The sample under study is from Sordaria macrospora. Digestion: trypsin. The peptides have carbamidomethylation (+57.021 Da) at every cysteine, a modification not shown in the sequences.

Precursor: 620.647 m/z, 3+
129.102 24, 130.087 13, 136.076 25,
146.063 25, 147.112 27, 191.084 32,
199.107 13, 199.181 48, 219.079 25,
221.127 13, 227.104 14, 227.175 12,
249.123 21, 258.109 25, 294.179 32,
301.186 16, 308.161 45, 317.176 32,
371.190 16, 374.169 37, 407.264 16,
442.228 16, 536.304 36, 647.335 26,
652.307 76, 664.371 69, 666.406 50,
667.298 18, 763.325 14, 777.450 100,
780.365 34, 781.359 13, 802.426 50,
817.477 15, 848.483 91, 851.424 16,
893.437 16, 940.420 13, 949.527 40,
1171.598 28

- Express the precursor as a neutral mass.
  1858.919 Da; that is (m/z − 1.00728) times 3.

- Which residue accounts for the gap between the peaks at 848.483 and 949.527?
  The residue mass of threonine (T) is 101.048, which matches the gap of 101.044.

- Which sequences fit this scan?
  MSSTFVGNSTAIQELFK
ID confidence: firm, 99%
Competing matches: none

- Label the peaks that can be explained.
  - y1, 147.11
- y2, 294.18
- y3, 407.26
- y4, 536.30
- y5, 664.37
- y6, 777.45
- y7, 848.48
- y8, 949.53
- b2, 219.08
- y1-18, 129.10
- y1-17, 130.09
- y5-17, 647.34
- a2, 191.08
- internal TF-28, 221.13
- internal TF, 249.12
- internal QE, 258.11
- internal IQE, 371.19
- internal AIQE, 442.23

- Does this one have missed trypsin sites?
  No missed cleavages.

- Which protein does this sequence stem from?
  Tubulin beta chain (SMACR_00640, A0A8S8ZB69), residues 317 to 333 (shared; other genes: 2).

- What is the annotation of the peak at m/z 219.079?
  mz=219.079; ion=b2; description=the first 2 residues (MS), charge 1+

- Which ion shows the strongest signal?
  The ion observed at m/z 777.450 is y6. It represents the last 6 residues (IQELFK), charge 1+.